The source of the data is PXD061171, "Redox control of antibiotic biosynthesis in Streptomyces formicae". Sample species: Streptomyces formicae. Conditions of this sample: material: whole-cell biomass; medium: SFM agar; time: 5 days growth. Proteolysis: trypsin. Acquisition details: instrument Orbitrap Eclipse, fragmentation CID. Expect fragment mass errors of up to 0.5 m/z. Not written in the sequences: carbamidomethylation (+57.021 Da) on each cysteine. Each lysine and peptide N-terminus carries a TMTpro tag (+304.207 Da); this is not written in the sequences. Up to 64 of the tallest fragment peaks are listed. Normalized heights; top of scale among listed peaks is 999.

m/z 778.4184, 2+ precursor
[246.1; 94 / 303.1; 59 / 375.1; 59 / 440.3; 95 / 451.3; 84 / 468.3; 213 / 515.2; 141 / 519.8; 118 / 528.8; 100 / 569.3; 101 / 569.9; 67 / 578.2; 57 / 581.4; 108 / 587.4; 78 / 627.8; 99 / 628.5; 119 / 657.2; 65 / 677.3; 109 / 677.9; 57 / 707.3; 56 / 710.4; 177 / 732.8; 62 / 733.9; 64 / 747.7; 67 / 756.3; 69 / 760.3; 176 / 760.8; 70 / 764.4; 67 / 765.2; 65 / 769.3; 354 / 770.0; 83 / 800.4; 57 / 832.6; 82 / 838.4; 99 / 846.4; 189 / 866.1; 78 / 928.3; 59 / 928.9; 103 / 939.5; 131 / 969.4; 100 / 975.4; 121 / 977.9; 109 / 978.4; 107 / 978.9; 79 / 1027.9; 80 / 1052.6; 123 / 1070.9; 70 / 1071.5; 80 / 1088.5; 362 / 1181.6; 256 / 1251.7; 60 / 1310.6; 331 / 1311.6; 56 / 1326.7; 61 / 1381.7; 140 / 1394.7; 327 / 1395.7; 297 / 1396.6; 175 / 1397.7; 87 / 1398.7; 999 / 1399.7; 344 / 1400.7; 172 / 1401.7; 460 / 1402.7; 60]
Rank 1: YLEQTIEEAR
How sure: 0.99
Molecular formula: C62[13C]7H111N15[15N]2O23
Mass error: +0.5 ppm
Backbone bonds with an ion: 9 of 9
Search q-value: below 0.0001
Precursor neutral mass: 1554.822 Da
Residues the ladder does not order: none
Fragment annotation:
246.1: y2
375.1: y3
846.4: y7
975.4: y8
1088.5: y9
468.3: b1
581.4: b2
710.4: b3
838.4: b4
939.5: b5
1052.6: b6
1181.6: b7
1310.6: b8
1381.7: b9
1071.5: y9-NH3
440.3: a1
769.3: parent-H2O(2+)
1311.6: b8+i